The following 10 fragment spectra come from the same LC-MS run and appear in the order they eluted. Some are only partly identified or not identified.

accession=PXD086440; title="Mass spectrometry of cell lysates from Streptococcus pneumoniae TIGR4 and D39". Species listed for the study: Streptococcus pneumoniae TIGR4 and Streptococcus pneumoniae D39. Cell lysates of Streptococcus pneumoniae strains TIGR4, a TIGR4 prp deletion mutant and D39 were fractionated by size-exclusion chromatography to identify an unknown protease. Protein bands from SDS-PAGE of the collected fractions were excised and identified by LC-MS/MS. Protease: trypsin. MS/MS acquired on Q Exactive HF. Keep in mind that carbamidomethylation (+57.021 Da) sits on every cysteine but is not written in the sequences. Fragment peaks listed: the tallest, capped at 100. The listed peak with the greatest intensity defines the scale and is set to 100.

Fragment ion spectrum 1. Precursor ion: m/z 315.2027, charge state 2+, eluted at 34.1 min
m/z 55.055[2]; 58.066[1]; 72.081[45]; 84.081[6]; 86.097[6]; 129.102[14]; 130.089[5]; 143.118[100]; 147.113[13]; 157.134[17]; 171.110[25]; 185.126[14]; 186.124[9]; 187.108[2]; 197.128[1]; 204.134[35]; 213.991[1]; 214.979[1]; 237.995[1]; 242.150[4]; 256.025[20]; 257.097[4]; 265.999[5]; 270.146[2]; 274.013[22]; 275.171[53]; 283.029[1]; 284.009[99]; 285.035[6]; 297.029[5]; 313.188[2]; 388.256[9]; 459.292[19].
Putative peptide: AVAIAGK
Estimated confidence: 0.99
Peak identities: 72.081: Imm-V; 84.081: Imm-K-NH3; 86.097: Imm-L/I; 129.102: y1-H2O; 143.118: a2; 147.113: y1; 171.110: b2; 186.124: y2-H2O; 187.108: y2-NH3; 204.134: y2; 242.150: b3; 275.171: y3; 313.188: int(AIAG); 388.256: y4; 459.292: y5

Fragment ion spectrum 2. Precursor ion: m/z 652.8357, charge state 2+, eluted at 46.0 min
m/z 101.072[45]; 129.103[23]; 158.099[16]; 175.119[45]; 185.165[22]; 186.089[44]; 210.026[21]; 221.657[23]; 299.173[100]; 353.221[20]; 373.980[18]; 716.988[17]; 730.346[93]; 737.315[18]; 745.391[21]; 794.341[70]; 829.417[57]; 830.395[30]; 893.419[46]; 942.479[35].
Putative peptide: IGQLVGQM[Oxidation]ASER
Estimated confidence: 0.45
Close rivals: LGQLVGQM[Oxidation]ASER (0.45)
Peak identities (top candidate): 101.072: Imm-Q; 175.119: y1; 299.173: b3; 730.346: y7-CH4SO; 737.315: y6; 794.341: y7; 829.417: y8-CH4SO; 893.419: y8

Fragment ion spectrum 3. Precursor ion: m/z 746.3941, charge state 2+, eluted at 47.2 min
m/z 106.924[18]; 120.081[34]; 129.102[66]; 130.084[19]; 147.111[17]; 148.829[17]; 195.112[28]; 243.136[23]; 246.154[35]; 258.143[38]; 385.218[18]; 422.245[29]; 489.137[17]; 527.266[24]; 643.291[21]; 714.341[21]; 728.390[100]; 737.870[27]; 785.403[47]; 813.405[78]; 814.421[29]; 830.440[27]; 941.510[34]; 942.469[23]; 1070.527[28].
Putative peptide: LRDEEAVKEFQK
Estimated confidence: 0.99
Peak identities: 120.081: Imm-F; 129.102: y1-H2O; 130.084: y1-NH3; 147.111: y1; 258.143: y2-NH3; 385.218: b3; 422.245: y3; 527.266: b9-NH3++; 714.341: b6; 737.870: precursor-NH3++; 813.405: b7; 941.510: b8; 1070.527: b9

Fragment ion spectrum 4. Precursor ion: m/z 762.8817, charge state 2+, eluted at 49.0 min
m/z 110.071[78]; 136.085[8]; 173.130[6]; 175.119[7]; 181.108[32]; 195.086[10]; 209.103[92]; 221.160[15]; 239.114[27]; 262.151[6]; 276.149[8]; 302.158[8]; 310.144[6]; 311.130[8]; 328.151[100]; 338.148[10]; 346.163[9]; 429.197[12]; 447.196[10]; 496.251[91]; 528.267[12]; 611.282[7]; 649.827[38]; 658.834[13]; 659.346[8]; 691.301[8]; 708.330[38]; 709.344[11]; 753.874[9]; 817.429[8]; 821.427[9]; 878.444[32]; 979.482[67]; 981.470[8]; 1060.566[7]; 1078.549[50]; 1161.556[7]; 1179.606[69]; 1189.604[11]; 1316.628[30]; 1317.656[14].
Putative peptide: HAHTVTGLPDAYSR
Estimated confidence: 0.99
Peak identities: 110.071: Imm-H; 175.119: y1; 181.108: a2; 209.103: b2; 239.114: int(HT); 262.151: y2; 328.151: b3-H2O; 346.163: b3; 429.197: b4-H2O; 496.251: y4; 528.267: b5-H2O; 611.282: y5; 649.827: y12-H2O++; 658.834: y12++; 691.301: y6-NH3; 708.330: y6; 753.874: precursor-H2O++; 817.429: b8; 821.427: y7; 878.444: y8; 979.482: y9; 1078.549: y10; 1179.606: y11

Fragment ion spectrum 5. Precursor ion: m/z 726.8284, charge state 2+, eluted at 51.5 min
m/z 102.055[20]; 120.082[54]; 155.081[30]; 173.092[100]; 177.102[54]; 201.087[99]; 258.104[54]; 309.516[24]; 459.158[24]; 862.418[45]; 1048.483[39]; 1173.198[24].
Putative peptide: AEGFDASEEEIQK
Estimated confidence: 0.90
Peak identities: 102.055: Imm-E; 120.082: Imm-F; 173.092: a2; 201.087: b2; 258.104: b3; 862.418: y7; 1048.483: y9

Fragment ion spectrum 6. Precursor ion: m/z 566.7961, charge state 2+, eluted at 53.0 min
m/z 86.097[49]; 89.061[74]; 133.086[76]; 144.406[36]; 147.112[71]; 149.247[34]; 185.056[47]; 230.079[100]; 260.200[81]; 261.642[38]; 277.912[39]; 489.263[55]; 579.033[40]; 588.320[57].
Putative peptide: DNTTLVNDIK
Estimated confidence: 0.90
Peak identities: 86.097: Imm-L/I; 147.112: y1; 230.079: b2; 260.200: y2; 489.263: y4

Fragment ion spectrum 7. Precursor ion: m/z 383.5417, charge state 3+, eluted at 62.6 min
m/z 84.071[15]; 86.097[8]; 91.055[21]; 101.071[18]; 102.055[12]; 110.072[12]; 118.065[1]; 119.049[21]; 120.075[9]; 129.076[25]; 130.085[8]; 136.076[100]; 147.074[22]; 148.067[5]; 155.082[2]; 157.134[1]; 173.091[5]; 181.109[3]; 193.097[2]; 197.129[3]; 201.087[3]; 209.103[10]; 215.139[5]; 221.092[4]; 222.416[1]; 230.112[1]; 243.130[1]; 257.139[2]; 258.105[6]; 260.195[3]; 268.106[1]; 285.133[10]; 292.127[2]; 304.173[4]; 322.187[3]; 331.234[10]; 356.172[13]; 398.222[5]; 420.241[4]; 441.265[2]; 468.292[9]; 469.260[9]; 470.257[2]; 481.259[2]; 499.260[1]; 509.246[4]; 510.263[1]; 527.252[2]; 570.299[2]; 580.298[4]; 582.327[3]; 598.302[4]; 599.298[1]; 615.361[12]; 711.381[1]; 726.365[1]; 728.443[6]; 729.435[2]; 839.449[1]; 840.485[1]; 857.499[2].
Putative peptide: YGAEIFHALK
Estimated confidence: 0.99
Peak identities: 86.097: Imm-L/I; 102.055: Imm-E; 110.072: Imm-H; 130.085: y1-NH3; 136.076: Imm-Y; 173.091: int(AE-CO); 181.109: int(HA-CO); 193.097: a2; 201.087: int(AE); 209.103: int(HA); 221.092: b2; 257.139: int(FH-CO); 260.195: y2; 285.133: int(FH); 292.127: b3; 322.187: int(HAL); 331.234: y3; 356.172: int(FHA); 420.241: y7-H2O++; 468.292: y4; 615.361: y5; 728.443: y6; 857.499: y7

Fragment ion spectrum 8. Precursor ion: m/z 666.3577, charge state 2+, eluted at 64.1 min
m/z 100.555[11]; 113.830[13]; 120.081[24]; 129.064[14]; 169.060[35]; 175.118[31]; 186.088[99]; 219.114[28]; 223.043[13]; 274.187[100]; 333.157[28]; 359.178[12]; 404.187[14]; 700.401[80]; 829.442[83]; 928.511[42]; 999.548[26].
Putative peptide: GQFAVEGINQLR
Estimated confidence: 0.99
Peak identities: 120.081: Imm-F; 169.060: b2-NH3; 175.118: y1; 186.088: b2; 333.157: b3; 404.187: b4; 700.401: y6; 829.442: y7; 928.511: y8; 999.548: y9

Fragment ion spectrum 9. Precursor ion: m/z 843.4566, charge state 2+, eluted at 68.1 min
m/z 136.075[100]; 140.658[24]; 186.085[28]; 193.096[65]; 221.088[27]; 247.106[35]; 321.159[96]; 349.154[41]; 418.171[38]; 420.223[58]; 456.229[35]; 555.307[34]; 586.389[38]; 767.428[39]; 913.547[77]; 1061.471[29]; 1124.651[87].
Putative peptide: GAGYVNPNPMVGAVIVK
Estimated confidence: 0.90
Peak identities: 136.075: Imm-Y; 186.085: b3; 349.154: b4; 586.389: y6; 913.547: y9; 1124.651: y11

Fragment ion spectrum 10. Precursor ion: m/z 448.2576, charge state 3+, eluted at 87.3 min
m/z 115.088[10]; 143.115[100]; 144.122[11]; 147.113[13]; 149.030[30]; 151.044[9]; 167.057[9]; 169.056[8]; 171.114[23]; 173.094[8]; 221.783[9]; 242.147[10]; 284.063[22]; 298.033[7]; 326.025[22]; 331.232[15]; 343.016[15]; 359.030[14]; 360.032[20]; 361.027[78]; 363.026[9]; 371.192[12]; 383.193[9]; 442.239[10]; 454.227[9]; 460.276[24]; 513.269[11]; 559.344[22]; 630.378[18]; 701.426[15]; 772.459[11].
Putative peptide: GIETAVAAAVEALK
Estimated confidence: 0.99
Peak identities: 143.115: a2; 147.113: y1; 171.114: b2; 173.094: int(TA); 331.232: y3; 371.192: int(AAVE); 383.193: b4-H2O; 454.227: b5-H2O; 460.276: y4; 559.344: y5; 630.378: y6; 701.426: y7; 772.459: y8